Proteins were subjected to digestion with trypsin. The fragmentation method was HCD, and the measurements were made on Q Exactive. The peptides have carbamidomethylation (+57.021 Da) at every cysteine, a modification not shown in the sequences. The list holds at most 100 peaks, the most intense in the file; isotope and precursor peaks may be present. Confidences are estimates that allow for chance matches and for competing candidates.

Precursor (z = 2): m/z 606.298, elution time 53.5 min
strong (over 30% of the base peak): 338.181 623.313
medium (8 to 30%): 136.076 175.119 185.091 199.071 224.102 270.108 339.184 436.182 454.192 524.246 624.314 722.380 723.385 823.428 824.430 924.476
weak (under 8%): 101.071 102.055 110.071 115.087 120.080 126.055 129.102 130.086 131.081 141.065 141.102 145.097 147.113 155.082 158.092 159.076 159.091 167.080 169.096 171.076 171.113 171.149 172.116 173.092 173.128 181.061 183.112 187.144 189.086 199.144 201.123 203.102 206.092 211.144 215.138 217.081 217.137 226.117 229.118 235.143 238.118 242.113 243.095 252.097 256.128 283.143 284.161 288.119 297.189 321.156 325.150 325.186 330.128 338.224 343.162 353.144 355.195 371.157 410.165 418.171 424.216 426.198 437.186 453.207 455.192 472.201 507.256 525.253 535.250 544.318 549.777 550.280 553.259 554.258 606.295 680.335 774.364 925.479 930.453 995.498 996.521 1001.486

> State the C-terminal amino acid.
Arginine (R).

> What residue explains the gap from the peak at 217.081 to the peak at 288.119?
The gap amounts to 71.038; the matching residue is alanine (A) at residue mass 71.037.

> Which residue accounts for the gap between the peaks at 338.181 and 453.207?
Spacing 115.026 -> aspartate (D), residue mass 115.027.

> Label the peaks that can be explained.
175.12,y1
338.18,y2
453.21,y3
524.25,y4
623.31,y5
722.38,y6
823.43,y7
924.48,y8
217.08,b2
288.12,b3
158.09,y1-NH3
321.16,y2-NH3
436.18,y3-NH3
199.07,b2-H2O
270.11,b3-H2O
371.16,b4-H2O
472.20,b5-H2O
102.06,a1
189.09,a2
606.30,precursor^2
131.08,internal SA-CO
141.07,internal SA-H2O
145.10,internal AT-CO
155.08,internal AT-H2O
159.08,internal SA
171.11,internal VA
171.15,internal VV-CO
173.09,internal AT
173.13,internal TV-CO
183.11,internal TV-H2O
185.09,internal TT-H2O
199.14,internal VV
201.12,internal TV
203.10,internal TT
136.08,immonium Y
339.18,y2 iso1
437.19,y3-NH3 iso1
525.25,y4 iso1
624.31,y5 iso1
723.39,y6 iso1
824.43,y7 iso1
925.48,y8 iso1

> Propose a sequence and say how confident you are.
  ESATTVVADYR (prob. 0.99)